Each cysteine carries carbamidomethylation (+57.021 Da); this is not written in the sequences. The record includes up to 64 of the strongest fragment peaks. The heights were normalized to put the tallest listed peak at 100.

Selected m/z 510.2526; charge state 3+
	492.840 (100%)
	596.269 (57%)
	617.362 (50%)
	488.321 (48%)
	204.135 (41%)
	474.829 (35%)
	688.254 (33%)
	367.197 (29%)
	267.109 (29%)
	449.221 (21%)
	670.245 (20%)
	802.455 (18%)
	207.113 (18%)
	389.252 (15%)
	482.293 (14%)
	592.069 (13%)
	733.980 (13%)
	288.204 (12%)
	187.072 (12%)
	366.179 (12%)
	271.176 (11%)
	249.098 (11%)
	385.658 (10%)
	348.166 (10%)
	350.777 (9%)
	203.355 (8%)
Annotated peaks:
- b2-H2O, 249.098
- b2, 267.109
- y2-NH3, 271.176
- y2, 288.204
- b3-H2O, 348.166
- b3, 366.179
- y3, 389.252
- y4, 488.321
- b5, 596.269
- y5, 617.362
Proposed sequence: HEVTEMGQEVTLR, probability 0.99
PTMs: none | Formula: C63H105N19O23S | Precursor mass error: +0.5 ppm | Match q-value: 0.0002 | Observed mass: 1527.736 Da | Residues the ladder does not order: H1-E2, T4-E5, M6-Q8, L12-R13

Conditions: The sample was taken from Homo sapiens. Enzyme used for proteolysis: trypsin. The spectra were recorded on Q Exactive. Fragments with a clear isotope pattern were recalculated as singly charged ions.